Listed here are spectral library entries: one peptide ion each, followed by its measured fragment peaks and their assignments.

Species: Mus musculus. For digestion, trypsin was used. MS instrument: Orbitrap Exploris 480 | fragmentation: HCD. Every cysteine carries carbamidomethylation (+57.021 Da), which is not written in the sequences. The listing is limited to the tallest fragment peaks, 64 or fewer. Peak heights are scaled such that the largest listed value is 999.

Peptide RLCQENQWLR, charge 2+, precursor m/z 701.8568
129.102 = 213
133.043 = 74 = imm C(cam)
136.075 = 43
157.134 = 147
159.091 = 104 = imm W
175.119 = 370 = y1
185.128 = 93
201.123 = 57
204.133 = 57
226.118 = 58
232.141 = 192
244.130 = 118
258.107 = 60
271.176 = 46 = y2-NH3
347.167 = 66
462.232 = 46
513.316 = 121
541.331 = 66
552.285 = 58
608.244 = 56
609.801 = 59
641.406 = 75
649.318 = 61
656.352 = 82
666.807 = 42
680.846 = 47
687.322 = 95 = b5
692.851 = 133 = precursor-H2O^2
693.340 = 999 = precursor-NH3^2
693.702 = 42
695.663 = 52
709.340 = 99
716.383 = 77 = y5
747.361 = 104
754.489 = 84
760.370 = 50
801.363 = 54 = b6
835.388 = 44
836.384 = 101
837.373 = 43
843.908 = 46
844.407 = 67
862.387 = 255
887.377 = 48
900.435 = 71
917.549 = 78
929.431 = 160 = b7
957.434 = 142
961.433 = 52
975.478 = 207
999.452 = 71
1087.485 = 47
1088.510 = 49
1090.464 = 65
1115.508 = 154 = b8
1133.523 = 60 = y8
1174.520 = 43
1200.557 = 119
1219.516 = 115
1228.595 = 165 = b9
1229.577 = 100 = y9-NH3
1246.596 = 103 = y9
1343.647 = 56
1417.672 = 43
Chance of being right: 99%

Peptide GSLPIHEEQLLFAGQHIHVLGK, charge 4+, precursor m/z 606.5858
110.071 = 407 = imm H
120.081 = 828 = imm F
129.102 = 414 = y1-H2O
136.076 = 771
145.061 = 217 = b2
147.113 = 244 = y1
148.755 = 101
173.129 = 349 = internal SL-CO
183.150 = 136
185.164 = 170
186.124 = 117 = y2-H2O
187.144 = 189
201.124 = 245 = internal SL
204.134 = 326 = y2
222.047 = 101
240.134 = 336 = b3-H2O
242.150 = 348 = internal QL
281.396 = 107
317.220 = 205 = y3
318.464 = 100
356.191 = 94
424.220 = 162
482.959 = 117
494.791 = 346 = y9^2
522.769 = 106
530.306 = 450 = y10^2
532.295 = 319
581.264 = 136
591.259 = 126
597.867 = 189
603.841 = 895 = y11^2
630.327 = 117
652.684 = 529 = y17^3
654.354 = 132
660.384 = 491 = y12^2
688.387 = 194
690.342 = 157
693.720 = 157
717.060 = 148
717.411 = 177
722.737 = 999 = y19^3
722.899 = 240
729.425 = 144
734.353 = 179 = internal PIHEEQ
804.460 = 143
833.422 = 153
847.445 = 205
848.438 = 142
876.446 = 152
876.975 = 133
960.519 = 212
965.519 = 140
970.584 = 210
978.530 = 186 = y17^2
984.487 = 141
988.570 = 164 = y9
991.491 = 306 = b9
1104.576 = 167 = b10
1517.228 = 117
2239.837 = 119
Chance of being right: 99%